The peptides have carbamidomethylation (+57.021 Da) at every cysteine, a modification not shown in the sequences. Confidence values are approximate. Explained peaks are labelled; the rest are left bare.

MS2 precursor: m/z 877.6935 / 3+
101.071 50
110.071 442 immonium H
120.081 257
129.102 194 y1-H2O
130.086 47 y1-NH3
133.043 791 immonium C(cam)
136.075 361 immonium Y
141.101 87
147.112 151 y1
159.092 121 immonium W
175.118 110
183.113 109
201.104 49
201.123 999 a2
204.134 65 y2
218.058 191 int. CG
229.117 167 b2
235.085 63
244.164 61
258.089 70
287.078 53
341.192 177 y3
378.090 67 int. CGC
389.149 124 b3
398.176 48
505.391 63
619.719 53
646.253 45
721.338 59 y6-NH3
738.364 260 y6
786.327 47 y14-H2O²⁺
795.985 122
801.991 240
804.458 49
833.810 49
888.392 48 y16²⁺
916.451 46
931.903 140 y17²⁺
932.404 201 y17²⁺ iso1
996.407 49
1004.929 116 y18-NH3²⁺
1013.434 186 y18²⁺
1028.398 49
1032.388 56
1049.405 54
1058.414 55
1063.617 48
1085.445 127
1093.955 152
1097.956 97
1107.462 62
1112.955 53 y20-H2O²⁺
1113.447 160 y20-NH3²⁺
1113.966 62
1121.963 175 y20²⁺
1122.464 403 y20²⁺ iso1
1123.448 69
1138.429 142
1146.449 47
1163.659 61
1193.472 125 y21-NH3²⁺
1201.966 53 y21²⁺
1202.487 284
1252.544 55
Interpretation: DLCGCYSVSSVLPGCAEPWNHGK + a calcium ion in place of two protons (+37.947 Da) (site open)
P(correct): 0.40
Lower-ranked matches: none of these (prob. 0.60)

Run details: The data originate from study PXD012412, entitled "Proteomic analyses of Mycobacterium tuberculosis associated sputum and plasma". Species in the dataset: Mycobacterium tuberculosis and Homo sapiens. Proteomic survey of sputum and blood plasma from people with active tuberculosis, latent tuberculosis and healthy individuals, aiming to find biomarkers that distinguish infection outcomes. Sample details: extract: FASP tryptic digest. Proteolysis was carried out with trypsin. Which instrument and fragmentation? Q Exactive and HCD.